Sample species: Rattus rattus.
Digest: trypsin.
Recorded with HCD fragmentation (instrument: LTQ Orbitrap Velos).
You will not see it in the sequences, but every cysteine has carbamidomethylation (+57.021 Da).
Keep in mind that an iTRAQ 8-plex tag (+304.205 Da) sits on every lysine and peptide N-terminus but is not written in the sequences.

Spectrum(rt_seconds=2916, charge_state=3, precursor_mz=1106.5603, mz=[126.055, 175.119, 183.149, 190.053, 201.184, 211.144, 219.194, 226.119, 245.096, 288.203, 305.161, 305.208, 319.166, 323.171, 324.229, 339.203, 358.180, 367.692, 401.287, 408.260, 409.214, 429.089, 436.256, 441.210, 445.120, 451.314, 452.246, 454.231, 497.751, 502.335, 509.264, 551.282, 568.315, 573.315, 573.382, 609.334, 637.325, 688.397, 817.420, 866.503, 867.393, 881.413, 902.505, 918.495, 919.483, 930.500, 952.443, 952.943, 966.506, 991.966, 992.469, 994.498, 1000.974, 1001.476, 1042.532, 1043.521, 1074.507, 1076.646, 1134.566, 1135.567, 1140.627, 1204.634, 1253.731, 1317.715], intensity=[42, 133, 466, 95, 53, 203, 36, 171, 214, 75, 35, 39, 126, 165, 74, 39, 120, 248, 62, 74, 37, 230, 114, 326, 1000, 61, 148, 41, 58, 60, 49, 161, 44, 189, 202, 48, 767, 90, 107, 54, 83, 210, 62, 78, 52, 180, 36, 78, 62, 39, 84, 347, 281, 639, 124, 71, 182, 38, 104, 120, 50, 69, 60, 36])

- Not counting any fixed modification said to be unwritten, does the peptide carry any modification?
  Yes. Modification list: oxidation on M1 and oxidation on M5.

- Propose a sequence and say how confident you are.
  M(ox)GQPM(ox)LPILPPQLDSNDSETEDATLLR
Conf.: 0.99

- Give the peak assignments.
  175.119 is y1; 288.203 is y2; 305.208 is cleaved tag; 323.171 is internal PPQ; 324.229 is internal LPI; 339.203 is internal PQL; 358.180 is internal PM(ox)L; 401.287 is y3; 436.256 is internal LPPQ; 452.246 is b1; 454.231 is internal PQLD; 502.335 is y4; 509.264 is b2; 551.282 is internal PPQLD; 568.315 is internal PM(ox)LPI; 609.334 is a3; 637.325 is b3; 688.397 is y6; 817.420 is b5-CH4SO; 881.413 is b5; 918.495 is y8; 919.483 is y8 isotope; 930.500 is b6-CH4SO; 952.443 is y17 2+; 952.943 is y17 2+ isotope; 966.506 is a6; 991.966 is y18-H2O 2+; 992.469 is y18-NH3 2+; 994.498 is b6; 1000.974 is y18 2+; 1001.476 is y18 2+ isotope; 1074.507 is b7-NH3; 1134.566 is y10; 1135.567 is y10 isotope; 1140.627 is b8-CH4SO; 1204.634 is b8; 1253.731 is b9-CH4SO; 1317.715 is b9

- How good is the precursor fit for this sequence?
  The m/z calculates to 1106.5564, so the error is +3.5 ppm.

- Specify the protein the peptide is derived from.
  peptidylprolyl isomerase (Fkbp15, A0A8I6A7U0, Rattus norvegicus), residues 371 to 397.